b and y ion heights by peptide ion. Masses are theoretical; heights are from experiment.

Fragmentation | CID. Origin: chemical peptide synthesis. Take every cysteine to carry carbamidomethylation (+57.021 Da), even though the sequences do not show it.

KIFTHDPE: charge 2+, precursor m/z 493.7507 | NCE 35
242.186 2 b2
245.113 81 y2
245.655 8 b4^2
360.140 7 y3
371.698 3 b6^2
389.255 2 b3
420.224 4 b7^2
429.703 3 y7^2
598.247 5 y5
627.361 7 b5
742.388 100 b6
745.315 13 y6
858.399 10 y7

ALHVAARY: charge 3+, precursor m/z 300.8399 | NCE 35
182.081 4 y1
185.128 5 b2
211.132 2 b4^2
240.632 3 y4^2
246.650 12 b5^2
282.169 3 b6^2
290.166 8 y5^2
322.187 10 b3
338.182 4 y2
358.696 61 y6^2
360.219 6 b7^2
409.219 24 y3
415.238 100 y7^2
421.256 3 b4
480.257 10 y4
579.325 2 y5

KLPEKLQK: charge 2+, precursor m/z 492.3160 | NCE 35
147.113 8 y1
242.186 11 b2
258.679 2 y4^2
275.171 19 y2
298.692 3 b5^2
355.234 14 b6^2
371.727 4 y6^2
388.255 1 y3
419.263 1 b7^2
428.269 4 y7^2
468.282 61 b4
516.350 100 y4
596.377 4 b5
709.461 31 b6
742.446 3 y6
837.519 40 b7
855.530 4 y7

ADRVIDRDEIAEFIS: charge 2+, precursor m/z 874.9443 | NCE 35
343.172 5 b3
366.202 1 y3
413.730 2 b7^2
442.241 4 b4
471.244 15 b8^2
535.765 13 b9^2
540.272 2 y9^2
555.325 5 b5
566.282 2 y5
592.307 8 b10^2
627.826 9 b11^2
654.328 3 y11^2
670.352 76 b6
679.366 1 y6
692.347 41 b12^2
703.862 4 y12^2
765.881 65 b13^2
781.912 100 y13^2
808.409 28 y7
822.423 77 b14^2
826.453 5 b7
839.426 6 y14^2
923.436 6 y8
941.480 14 b8
1070.522 1 b9
1079.537 73 y9
1194.564 5 y10
1307.648 2 y11
1406.716 5 y12

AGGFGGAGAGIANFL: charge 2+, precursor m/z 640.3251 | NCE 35
279.170 9 y2
333.156 6 b4
390.177 3 b5
393.213 6 y3
447.199 7 b6
464.250 12 y4
518.236 11 b7
575.257 100 b8
577.334 3 y5
646.294 2 b9
703.316 2 b10
705.393 3 y7
762.414 12 y8
816.400 26 b11
833.452 2 y9
887.437 16 b12
890.473 4 y10
947.495 7 y11
1001.480 24 b13
1148.548 7 b14

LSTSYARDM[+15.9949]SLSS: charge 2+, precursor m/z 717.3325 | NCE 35
302.171 1 b3
306.166 2 y3
389.203 2 b4
390.206 1 b7^2
393.198 6 y4
447.719 3 b8^2
521.237 11 b9^2
523.235 6 y9^2
540.233 6 y5
552.266 10 b5
564.753 22 b10^2
566.751 4 y10^2
617.274 29 y11^2
621.295 79 b11^2
623.304 13 b6
655.260 61 y6
660.790 6 y12^2
664.811 100 b12^2
779.405 25 b7
811.361 30 y7
882.399 64 y8
894.432 16 b8
1041.467 39 b9
1045.462 22 y9
1128.499 31 b10
1132.494 19 y10
1233.542 8 y11
1241.583 58 b11
1320.574 1 y12

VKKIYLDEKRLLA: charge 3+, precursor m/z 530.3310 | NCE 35
228.171 4 b2
300.713 2 y5^2
356.266 17 b3
365.235 15 y6^2
422.748 2 y7^2
430.766 3 b7^2
469.350 2 b4
472.324 6 y4
495.287 4 b8^2
560.822 7 y9^2
600.419 2 y5
617.364 21 y10^2
637.385 4 b10^2
681.411 100 y11^2
693.927 1 b11^2
729.462 2 y6
745.497 10 b6
750.469 2 b12^2
844.489 2 y7
860.524 11 b7

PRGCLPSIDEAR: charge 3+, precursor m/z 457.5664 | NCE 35
236.110 4 b4^2
246.156 16 y2
254.161 2 b2
292.652 33 b5^2
302.158 12 y5^2
341.179 29 b6^2
375.199 21 y3
384.695 65 b7^2
394.201 100 y7^2
441.237 28 b8^2
450.743 5 y8^2
471.213 15 b4
490.226 78 y4
498.750 12 b9^2
559.269 4 y10^2
563.271 13 b10^2
584.297 84 b5
598.790 8 b11^2
603.310 29 y5
690.342 17 y6
768.382 8 b7
787.394 26 y7